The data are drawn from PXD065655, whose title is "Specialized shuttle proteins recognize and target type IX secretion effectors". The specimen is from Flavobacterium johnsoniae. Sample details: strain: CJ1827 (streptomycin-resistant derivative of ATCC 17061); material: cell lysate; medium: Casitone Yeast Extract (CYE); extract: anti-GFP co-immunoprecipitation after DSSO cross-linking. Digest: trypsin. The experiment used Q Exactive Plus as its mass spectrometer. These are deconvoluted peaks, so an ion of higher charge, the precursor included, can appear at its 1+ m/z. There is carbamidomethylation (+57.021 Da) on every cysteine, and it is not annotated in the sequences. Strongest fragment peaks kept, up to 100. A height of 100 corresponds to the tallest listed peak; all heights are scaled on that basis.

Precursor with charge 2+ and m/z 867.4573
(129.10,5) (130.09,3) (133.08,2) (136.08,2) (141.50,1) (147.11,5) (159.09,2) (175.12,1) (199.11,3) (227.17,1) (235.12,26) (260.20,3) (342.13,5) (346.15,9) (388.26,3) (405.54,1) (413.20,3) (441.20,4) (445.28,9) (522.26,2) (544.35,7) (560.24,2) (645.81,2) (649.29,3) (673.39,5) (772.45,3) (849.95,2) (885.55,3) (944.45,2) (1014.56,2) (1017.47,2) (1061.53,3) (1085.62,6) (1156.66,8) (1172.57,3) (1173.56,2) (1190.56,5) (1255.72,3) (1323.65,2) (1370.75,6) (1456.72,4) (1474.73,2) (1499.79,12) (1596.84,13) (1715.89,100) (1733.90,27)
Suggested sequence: HPEDVAAEIVEVGGAIK
Est. probability: 99%
Elemental formula: C76H124N20O26
Precursor mass error: +0.3 ppm
Bond coverage: 14 of 16
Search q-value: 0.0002
From protein: DUF4861 domain-containing protein (Fjoh_3122, A5FF84)
Location: 215-231
Taxon: Flavobacterium johnsoniae
Residues whose order the peaks leave open: A7-E8, G14-A15
Ions assigned: 129.10 (y(1)-H2O) | 130.09 (y(1)-NH3) | 147.11 (y(1)) | 235.12 (b(2)) | 260.20 (y(2)) | 342.13 (int PED) | 346.15 (b(3)-H2O) | 388.26 (y(4)) | 441.20 (int PEDV) | 445.28 (y(5)) | 522.26 (b(10)-H2O 2+) | 544.35 (y(6)) | 560.24 (b(5)-H2O) | 649.29 (b(6)) | 673.39 (y(7)) | 772.45 (y(8)) | 885.55 (y(9)) | 944.45 (b(9)-H2O) | 1061.53 (b(10)) | 1085.62 (y(11)) | 1156.66 (y(12)) | 1172.57 (b(11)-H2O) | 1190.56 (b(11)) | 1255.72 (y(13)) | 1370.75 (y(14)) | 1456.72 (b(15)-H2O) | 1474.73 (b(15)) | 1499.79 (y(15)) | 1596.84 (y(16)) | 1733.90 (p)